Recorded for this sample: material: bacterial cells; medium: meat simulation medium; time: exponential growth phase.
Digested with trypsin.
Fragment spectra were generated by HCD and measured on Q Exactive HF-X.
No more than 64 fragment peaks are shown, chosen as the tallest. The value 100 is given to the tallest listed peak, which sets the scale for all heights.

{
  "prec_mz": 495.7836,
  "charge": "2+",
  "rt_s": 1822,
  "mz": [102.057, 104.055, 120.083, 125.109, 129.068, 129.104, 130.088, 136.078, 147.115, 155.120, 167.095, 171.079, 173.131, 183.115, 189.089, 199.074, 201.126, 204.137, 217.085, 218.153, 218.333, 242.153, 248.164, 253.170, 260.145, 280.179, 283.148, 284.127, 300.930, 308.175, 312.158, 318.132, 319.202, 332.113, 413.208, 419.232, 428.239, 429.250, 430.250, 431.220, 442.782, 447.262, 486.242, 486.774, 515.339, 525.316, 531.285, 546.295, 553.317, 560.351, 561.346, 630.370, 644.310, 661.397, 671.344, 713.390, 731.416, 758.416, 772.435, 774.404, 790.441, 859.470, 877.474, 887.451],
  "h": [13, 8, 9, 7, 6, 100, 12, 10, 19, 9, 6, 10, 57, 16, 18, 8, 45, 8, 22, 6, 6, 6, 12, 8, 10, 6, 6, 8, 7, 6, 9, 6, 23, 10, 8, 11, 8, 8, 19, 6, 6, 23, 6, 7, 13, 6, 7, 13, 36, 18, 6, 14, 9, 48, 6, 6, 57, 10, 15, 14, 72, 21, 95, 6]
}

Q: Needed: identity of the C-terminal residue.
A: That is lysine (K).

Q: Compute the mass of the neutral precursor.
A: (m/z − 1.00728) × 2 = 989.553 Da.

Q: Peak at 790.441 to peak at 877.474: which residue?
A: Here the gap is 87.033, a match for serine (S) with its residue mass of 87.032.

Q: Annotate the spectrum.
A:
147.12: y1 +K
248.16: y2 +T
319.20: y3 +A
447.26: y4 +Q
560.35: y5 +I
661.40: y6 +T
790.44: y7 +E
877.47: y8 +S
201.13: b2 +LS
431.22: b4 +ET
129.10: y1-H2O
130.09: y1-NH3
429.25: y4-H2O
772.44: y7-H2O
859.47: y8-H2O
183.12: b2-H2O
312.16: b3-H2O
413.21: b4-H2O
173.13: a2
486.77: p-H2O 2+
189.09: internal SE-CO
199.07: internal SE-H2O
217.09: internal SE
242.15: internal IQ
318.13: internal SET
102.06: Imm-E

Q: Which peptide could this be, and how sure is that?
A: LSETIQATK (prob. 99%)

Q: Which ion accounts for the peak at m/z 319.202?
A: You are looking at y3 at m/z 319.202, which corresponds to the last 3 residues (ATK), charge 1+.

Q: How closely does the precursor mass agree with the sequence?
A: Since the calculated m/z is 495.7769, the error works out to +13.4 ppm.

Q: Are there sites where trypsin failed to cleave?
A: Missed cleavages: none.

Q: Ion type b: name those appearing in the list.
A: b2 and b4.